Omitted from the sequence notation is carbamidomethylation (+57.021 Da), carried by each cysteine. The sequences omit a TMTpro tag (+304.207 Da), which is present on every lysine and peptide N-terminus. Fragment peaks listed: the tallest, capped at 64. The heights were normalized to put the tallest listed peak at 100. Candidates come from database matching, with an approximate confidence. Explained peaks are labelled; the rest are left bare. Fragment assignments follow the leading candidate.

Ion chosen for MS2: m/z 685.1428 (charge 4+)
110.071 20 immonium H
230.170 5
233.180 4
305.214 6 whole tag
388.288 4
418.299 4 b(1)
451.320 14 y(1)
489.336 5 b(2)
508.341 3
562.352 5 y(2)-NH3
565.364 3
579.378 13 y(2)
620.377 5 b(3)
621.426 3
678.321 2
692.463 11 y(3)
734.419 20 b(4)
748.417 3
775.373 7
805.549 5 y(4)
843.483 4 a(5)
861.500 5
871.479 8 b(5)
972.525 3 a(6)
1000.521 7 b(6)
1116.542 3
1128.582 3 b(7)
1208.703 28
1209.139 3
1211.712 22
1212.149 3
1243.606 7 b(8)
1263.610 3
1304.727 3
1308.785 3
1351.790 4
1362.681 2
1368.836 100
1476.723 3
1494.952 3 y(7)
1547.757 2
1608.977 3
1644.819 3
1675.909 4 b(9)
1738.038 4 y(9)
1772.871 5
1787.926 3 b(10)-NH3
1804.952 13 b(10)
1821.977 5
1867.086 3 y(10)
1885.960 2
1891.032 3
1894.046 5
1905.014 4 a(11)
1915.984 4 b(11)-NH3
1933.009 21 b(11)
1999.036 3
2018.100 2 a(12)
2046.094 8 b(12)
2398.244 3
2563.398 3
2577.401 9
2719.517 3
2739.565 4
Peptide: LAMNHEQDKEQLIQK
Estimated probability: 99%
Elemental formula: C101[13C]21H204N26[15N]6O35S
Matched intensity: 44%
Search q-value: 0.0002
Protein: RB1-inducible coiled-coil protein 1 (Rb1cc1, D3ZHK4)
Protein's organism: Rattus norvegicus
Order not shown by the fragments: none

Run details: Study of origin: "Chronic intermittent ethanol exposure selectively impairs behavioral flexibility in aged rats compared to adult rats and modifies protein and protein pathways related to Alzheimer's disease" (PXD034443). The sample was sourced from Rattus norvegicus. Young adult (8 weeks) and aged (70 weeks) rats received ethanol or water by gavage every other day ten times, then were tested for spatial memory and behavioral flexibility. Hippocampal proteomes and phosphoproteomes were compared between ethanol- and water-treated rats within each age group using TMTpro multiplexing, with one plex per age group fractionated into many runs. Recorded for this sample: material: hippocampus; time: aged (70 weeks old at start); tmt mix: ethanol gavage and water gavage rats; fraction: 6. For digestion, trypsin was used. The instrument in this experiment was Q Exactive HF.